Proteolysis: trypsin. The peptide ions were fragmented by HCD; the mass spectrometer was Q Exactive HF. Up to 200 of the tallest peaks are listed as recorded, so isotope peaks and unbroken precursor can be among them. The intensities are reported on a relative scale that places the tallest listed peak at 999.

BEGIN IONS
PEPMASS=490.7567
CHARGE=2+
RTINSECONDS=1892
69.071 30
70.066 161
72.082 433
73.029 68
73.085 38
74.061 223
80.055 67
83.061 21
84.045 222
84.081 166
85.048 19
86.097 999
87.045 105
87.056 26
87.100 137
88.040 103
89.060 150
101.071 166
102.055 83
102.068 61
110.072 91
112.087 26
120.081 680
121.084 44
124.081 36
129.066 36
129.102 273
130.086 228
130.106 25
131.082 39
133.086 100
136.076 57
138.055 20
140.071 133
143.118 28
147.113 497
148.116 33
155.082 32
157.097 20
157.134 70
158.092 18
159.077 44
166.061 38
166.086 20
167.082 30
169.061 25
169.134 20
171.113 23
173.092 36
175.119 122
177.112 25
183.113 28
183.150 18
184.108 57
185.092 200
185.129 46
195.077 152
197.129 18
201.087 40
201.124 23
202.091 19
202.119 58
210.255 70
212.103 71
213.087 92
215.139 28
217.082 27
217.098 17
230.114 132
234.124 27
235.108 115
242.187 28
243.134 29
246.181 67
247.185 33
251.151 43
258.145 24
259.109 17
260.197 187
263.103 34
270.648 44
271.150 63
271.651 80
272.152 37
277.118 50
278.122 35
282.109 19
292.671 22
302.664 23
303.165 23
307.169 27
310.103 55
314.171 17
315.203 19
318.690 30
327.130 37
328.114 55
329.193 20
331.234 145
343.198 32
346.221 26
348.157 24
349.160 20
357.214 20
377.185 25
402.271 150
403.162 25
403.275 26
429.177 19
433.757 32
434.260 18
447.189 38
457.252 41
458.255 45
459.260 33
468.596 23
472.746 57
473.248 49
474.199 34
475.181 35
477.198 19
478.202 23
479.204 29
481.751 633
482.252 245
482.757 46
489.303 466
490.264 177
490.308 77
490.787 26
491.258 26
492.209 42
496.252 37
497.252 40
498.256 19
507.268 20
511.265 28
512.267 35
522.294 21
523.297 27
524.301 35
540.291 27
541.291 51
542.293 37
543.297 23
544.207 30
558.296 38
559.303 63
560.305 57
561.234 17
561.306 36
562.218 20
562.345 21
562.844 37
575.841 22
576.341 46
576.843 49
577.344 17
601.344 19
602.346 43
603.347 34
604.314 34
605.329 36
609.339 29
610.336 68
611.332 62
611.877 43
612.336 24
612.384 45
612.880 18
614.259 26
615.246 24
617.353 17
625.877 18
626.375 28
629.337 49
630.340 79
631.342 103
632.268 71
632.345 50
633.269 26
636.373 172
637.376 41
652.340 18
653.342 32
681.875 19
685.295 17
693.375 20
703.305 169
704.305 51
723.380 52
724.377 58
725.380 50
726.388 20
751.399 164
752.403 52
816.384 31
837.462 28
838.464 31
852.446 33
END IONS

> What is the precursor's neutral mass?
979.499 Da, found by subtracting 1.00728 from the m/z and multiplying the difference by 2.

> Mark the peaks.
y1 = 147.113; y2 = 260.197; y3 = 331.234; y4 = 402.271; y6 = 636.373; y6(2+) = 318.690; y7 = 751.399; y8 = 852.446; b2 = 230.114; y1-18 = 129.102; y1-17 = 130.086; y2-18 = 242.187; b2-18 = 212.103; b2-17 = 213.087; b3-18 = 327.130; b3-17 = 328.114; b4-18 = 474.199; b4-17 = 475.181; b5-18 = 561.234; b5-17 = 562.218; b6-18 = 632.268; b7-18 = 703.305; b8-18 = 816.384; a1 = 101.071; a2 = 202.119; prec-18(2+) = 481.751; internal SA-28 = 131.082; internal AL-28 = 157.134; internal SA = 159.077; internal AL = 185.129; internal TD = 217.082; internal FS-18 = 217.098; internal FS = 235.108; internal DF = 263.103; internal SAAL = 343.198; internal FSAA = 377.185; T immonium = 74.061; Q-17 immonium = 84.045; K-17 immonium = 84.081; L/I immonium = 86.097; D immonium = 88.040; F immonium = 120.081; Q-17 immonium 13C = 85.048; L/I immonium 13C = 87.100; F immonium 13C = 121.084; y1-18 13C = 130.106; y1 13C = 148.116; y4 13C = 403.275; prec-18(2+) 13C = 482.252; prec-18(2+) 13C2 = 482.757; b6-18 13C = 633.269; y6 13C = 637.376; b7-18 13C = 704.305; y7 13C = 752.403

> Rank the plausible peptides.
QTDFSAALK, very high

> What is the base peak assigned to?
What appears at m/z 86.097 is L/I immonium, namely the immonium ion of leucine or isoleucine.

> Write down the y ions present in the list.
y1, y2, y3, y4, y6, y7 and y8.

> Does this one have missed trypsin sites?
Zero.